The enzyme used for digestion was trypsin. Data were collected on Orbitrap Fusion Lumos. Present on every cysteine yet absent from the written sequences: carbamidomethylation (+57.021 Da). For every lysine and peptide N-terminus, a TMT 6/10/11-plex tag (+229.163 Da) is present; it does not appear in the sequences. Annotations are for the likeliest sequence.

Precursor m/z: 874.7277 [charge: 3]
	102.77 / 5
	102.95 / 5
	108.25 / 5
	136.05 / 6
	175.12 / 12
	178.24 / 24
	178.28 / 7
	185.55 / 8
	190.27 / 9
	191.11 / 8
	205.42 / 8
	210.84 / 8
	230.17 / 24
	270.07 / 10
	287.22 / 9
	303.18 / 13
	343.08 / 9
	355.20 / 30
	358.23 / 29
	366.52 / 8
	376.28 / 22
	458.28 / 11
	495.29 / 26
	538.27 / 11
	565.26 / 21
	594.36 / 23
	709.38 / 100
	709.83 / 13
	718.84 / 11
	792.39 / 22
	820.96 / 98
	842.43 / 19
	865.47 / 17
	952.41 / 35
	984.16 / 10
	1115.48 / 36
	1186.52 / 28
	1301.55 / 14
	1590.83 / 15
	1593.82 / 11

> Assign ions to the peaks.
175.12 = y1, 230.17 = tag ion, 303.18 = y2, 355.20 = b4++, 358.23 = b1, 495.29 = b2, 538.27 = b8-H2O++, 565.26 = y4, 594.36 = b3, 709.38 = b4, 709.83 = b12-H2O++, 718.84 = b12++, 792.39 = y6, 952.41 = y7, 1115.48 = y8, 1186.52 = y9, 1301.55 = y10

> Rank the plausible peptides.
QHVDPEGTGGNDAYCNLMMQR (confident)